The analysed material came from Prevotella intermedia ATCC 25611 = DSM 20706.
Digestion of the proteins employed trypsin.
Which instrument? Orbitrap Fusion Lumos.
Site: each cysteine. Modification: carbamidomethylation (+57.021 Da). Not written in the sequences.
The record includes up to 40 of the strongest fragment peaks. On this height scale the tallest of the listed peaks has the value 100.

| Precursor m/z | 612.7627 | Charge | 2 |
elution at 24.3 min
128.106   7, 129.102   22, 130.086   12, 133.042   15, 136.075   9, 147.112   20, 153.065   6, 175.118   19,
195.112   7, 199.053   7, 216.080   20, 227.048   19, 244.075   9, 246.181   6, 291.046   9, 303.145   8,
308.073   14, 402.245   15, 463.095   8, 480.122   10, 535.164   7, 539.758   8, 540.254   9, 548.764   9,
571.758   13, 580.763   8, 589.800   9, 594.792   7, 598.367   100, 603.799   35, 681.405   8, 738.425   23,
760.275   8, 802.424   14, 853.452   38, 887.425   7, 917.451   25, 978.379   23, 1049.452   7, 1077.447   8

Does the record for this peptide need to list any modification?
Yes. Modification entry: oxidation on M2 and oxidation on M5.

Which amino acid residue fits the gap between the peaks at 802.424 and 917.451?
Gap 115.027: aspartate (D), residue mass 115.027.

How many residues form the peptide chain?
10 residues long.

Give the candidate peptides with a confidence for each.
CM[Oxidation]DGM[Oxidation]PVNIR
Probability correct: 0.99

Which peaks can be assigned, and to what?
175.12,y1
402.25,y3
598.37,y5
802.42,y7
917.45,y8
308.07,b2
480.12,b4
681.41,y6-CH4SO
738.43,y7-CH4SO
853.45,y8-CH4SO
244.08,b2-CH4SO
133.04,a1
580.76,p-CH4SO++

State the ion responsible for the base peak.
At m/z 598.367: y5, corresponding to the last 5 residues (PVNIR), charge 1+.

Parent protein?
Pyruvate, phosphate dikinase (CLI71_02495, A0A2A6EHQ0), residues 642 to 651; it is shared, with other genes numbering 11.

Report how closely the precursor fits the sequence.
Using the theoretical m/z of 612.7621, one obtains an error of +0.9 ppm.